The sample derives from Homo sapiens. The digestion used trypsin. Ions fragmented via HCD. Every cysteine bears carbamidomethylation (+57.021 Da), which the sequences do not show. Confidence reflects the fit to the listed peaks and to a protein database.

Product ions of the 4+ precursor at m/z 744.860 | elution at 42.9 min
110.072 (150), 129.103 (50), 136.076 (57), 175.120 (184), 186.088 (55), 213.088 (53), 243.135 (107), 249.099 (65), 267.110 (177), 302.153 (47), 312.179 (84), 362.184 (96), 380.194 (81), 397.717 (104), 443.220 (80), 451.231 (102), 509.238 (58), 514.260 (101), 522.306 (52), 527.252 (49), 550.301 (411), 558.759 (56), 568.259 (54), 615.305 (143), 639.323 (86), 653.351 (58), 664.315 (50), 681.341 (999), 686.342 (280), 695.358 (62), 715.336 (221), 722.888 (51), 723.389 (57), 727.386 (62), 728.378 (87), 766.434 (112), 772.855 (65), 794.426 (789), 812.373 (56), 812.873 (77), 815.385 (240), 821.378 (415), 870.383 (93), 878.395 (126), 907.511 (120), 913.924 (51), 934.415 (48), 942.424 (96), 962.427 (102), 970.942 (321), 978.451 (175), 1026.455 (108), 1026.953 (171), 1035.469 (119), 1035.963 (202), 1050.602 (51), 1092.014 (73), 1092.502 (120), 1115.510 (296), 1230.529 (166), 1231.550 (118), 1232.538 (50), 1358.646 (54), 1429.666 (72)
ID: HEIAVMLLEGGANPDAKDHYEATAMHR 0.99
Modifications: none
Bonds covered: 24 of 26
From protein: 26S proteasome non-ATPase regulatory subunit 10 (PSMD10, O75832)
Order taken from the database: H1-E2, A16-K17
Annotated peaks: imm(H) at 110.072 | imm(Y) at 136.076 | y1 at 175.120 | internal AN at 186.088 | internal PD at 213.088 | internal EI at 243.135 | b2-H2O at 249.099 | b2 at 267.110 | internal AVM at 302.153 | y2 at 312.179 | b3-H2O at 362.184 | b3 at 380.194 | b7++ at 397.717 | y3 at 443.220 | b4 at 451.231 | y4 at 514.260 | a5 at 522.306 | internal PDAKD at 527.252 | b5 at 550.301 | y5 at 615.305 | a6 at 653.351 | b6 at 681.341 | y6 at 686.342 | y12++ at 715.336 | a7 at 766.434 | y13++ at 772.855 | b7 at 794.426 | y14-H2O++ at 812.373 | y14-NH3++ at 812.873 | y7 at 815.385 | y14++ at 821.378 | y15++ at 878.395 | b8 at 907.511 | y16++ at 913.924 | y17++ at 942.424 | y18-NH3++ at 962.427 | y18++ at 970.942 | y8 at 978.451 | y19-H2O++ at 1026.455 | y19-NH3++ at 1026.953 | y19++ at 1035.469 | y19++ isotope at 1035.963 | y20++ at 1092.014 | y9 at 1115.510 | y10 at 1230.529 | y12 at 1429.666